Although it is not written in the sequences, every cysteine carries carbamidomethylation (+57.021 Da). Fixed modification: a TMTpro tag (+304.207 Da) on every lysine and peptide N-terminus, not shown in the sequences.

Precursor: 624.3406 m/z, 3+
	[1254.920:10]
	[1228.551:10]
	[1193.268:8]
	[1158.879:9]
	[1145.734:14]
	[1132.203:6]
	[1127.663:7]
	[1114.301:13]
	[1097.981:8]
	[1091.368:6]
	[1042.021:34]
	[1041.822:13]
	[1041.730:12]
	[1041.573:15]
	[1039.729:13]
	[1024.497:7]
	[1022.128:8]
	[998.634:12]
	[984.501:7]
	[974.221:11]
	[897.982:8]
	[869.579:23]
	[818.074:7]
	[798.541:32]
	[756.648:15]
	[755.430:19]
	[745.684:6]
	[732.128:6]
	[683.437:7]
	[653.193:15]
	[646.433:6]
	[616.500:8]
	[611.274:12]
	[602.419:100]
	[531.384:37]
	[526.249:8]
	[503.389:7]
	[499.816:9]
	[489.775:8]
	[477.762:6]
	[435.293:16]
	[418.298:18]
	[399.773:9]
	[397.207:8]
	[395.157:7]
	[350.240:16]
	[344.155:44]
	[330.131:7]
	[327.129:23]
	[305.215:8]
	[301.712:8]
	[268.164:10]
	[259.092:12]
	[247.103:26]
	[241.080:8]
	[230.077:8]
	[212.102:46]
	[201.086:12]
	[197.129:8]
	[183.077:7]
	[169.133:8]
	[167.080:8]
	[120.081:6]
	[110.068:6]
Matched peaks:
y2+ +NN	247.103
y3+ +P	344.155
b1+ +L	418.298
b2+ +I	531.384
b3+ +A	602.419
b5+ +PV	798.541
b6+ +A	869.579
b7+ +E	998.634
b8+ +E	1127.663
y2-NH3+	230.077
y3-NH3+	327.129
a2+	503.389
int. APV	268.164
int. AEE	330.131
int. PVAE	397.207
int. PVAEE	526.249
intact tag	305.215
Proposed sequence: LIAPVAEEEATVPNN 0.99
PTMs: only the fixed ones
Monoisotopic mass: 1870.0008 Da
Precursor mass error: -0.5 ppm
Protein: L-lactate dehydrogenase B chain (LDHB, P07195)
Location: 8-22
Precursor neutral mass: 1870.000 Da
Order not shown by the fragments: P4-V5, E9-V12

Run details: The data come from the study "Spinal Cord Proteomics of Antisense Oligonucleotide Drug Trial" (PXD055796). The sample derives from Homo sapiens. Recorded for this sample: run type: fraction series; material: spinal cord tissue; extract: high-pH reversed-phase peptide fraction; fraction: 60. Digested with trypsin. How were the spectra acquired? On Orbitrap Astral, using HCD.